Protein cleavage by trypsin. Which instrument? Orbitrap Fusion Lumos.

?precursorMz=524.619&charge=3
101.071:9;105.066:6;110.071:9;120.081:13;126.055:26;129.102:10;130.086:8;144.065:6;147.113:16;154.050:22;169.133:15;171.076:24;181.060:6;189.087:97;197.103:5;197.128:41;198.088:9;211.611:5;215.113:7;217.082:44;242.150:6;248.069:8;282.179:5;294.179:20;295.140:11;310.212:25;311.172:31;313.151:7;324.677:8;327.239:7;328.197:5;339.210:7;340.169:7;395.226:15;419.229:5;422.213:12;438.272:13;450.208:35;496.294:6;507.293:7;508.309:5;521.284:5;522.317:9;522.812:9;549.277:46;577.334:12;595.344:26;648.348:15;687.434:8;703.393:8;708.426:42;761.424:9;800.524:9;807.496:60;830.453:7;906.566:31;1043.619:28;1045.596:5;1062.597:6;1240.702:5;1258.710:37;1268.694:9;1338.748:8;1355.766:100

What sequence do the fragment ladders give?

The precursor ion at m/z 524.619 carries charge 3+, so its neutral mass is 1570.835 Da.

With water plus a proton (19.018) as the starting point, the y ladder from the C-terminus reads:
y1 147.113: +128.095 = K
y2 294.179: +147.066 = F
y3 395.226: +101.047 = T
y4 508.309: +113.083 = L/I
y5 595.344: +87.035 = S
y6 708.426: +113.082 = L/I
y7 807.496: +99.070 = V
y8 906.566: +99.070 = V
y9 1043.619: +137.053 = H
y11 1258.710: +215.091 = tentatively N + T, or Q + S, order unknown
y12 1355.766: +97.056 = P
Gap between the last y ion and the whole peptide (MH+): 216.08 = tentatively D + T, or E + S, order unknown

These singly charged ions give only part of the sequence: {216.08}P{215.091}HVVLSLTFK. L = Leu or Ile.

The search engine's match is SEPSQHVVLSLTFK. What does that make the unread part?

Gap 216.08 -> SE (216.075)
Gap 215.091 -> SQ (215.091)
Its calculated mass is 1570.836 Da, and the precursor gives 1570.835.

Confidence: 0.99
Interpreted peaks:
y1 147.113
y2 294.179
y3 395.226
y4 508.309
y5 595.344
y6 708.426
y7 807.496
y8 906.566
y9 1043.619
y9^2 522.317
y11 1258.710
y12 1355.766
b2 217.082
y1-H2O 129.102
y1-NH3 130.086
y5-H2O 577.334
y11-H2O 1240.702
y12-NH3 1338.748
a2 189.087
internal PSQ-H2O 295.140
internal PSQ 313.151
internal PSQH 450.208
internal PSQHV 549.277
internal PSQHVV 648.348
imm. Q 101.071
imm. H 110.071
imm. F 120.081